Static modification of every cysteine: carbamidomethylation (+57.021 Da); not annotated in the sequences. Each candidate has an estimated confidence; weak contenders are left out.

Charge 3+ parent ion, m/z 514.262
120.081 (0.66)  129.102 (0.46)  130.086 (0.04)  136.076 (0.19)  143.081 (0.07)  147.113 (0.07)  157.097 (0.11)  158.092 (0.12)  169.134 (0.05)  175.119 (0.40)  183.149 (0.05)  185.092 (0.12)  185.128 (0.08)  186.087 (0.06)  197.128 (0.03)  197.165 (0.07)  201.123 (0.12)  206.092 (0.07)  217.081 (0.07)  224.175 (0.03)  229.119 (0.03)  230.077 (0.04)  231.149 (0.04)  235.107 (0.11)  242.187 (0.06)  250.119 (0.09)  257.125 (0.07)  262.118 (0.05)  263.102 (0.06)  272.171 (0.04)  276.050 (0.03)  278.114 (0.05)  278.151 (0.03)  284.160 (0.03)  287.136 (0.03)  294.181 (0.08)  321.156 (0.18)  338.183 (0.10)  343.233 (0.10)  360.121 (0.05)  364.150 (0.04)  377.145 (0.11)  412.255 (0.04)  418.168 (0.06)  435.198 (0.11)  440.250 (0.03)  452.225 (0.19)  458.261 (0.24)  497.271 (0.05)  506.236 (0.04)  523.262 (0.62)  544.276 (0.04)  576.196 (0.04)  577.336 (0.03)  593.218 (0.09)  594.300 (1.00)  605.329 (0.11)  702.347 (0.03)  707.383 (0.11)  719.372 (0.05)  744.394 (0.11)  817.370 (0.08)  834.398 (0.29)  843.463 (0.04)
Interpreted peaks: 175.119 y1 +R | 338.183 y2 +Y | 452.225 y3 +N | 523.262 y4 +A | 594.300 y5 +A | 707.383 y6 +L | 242.187 b2 +KI | 343.233 b3 +T | 458.261 b4 +D | 605.329 b5 +F | 719.372 b6 +N | 834.398 b7 +D | 158.092 y1-NH3 | 321.156 y2-NH3 | 435.198 y3-NH3 | 506.236 y4-NH3 | 224.175 b2-H2O | 440.250 b4-H2O | 702.347 b6-NH3 | 817.370 b7-NH3 | 577.336 a5 | 143.081 internal-AA | 185.128 internal-LA | 186.087 internal-AN | 201.123 internal-DL-CO | 217.081 internal-TD | 229.119 internal-DL | 230.077 internal-ND | 235.107 internal-DF-CO | 250.119 internal-NY-CO | 257.125 internal-AAN | 262.118 internal-FN | 263.102 internal-DF | 278.114 internal-NY | 364.150 internal-TDF | 377.145 internal-DFN | 120.081 imm(F) | 136.076 imm(Y)
Sequence: KITDFNDLAANYR, 0.99
Chemical formula: C68H105N19O22; Calculated monoisotopic mass: 1539.7682 Da; Explained intensity: 76%; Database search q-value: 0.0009; Protein: Cytoplasmic filament protein A (cfpA, Q73PF7); Neutral mass: 1539.764 Da; Termini: one end was not made by the enzyme

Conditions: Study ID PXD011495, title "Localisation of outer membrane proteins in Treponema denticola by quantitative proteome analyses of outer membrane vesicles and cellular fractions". The sample comes from Treponema denticola ATCC 35405. Sample details: strain: ATCC 35405. The digestion used trypsin. Which instrument? Q Exactive.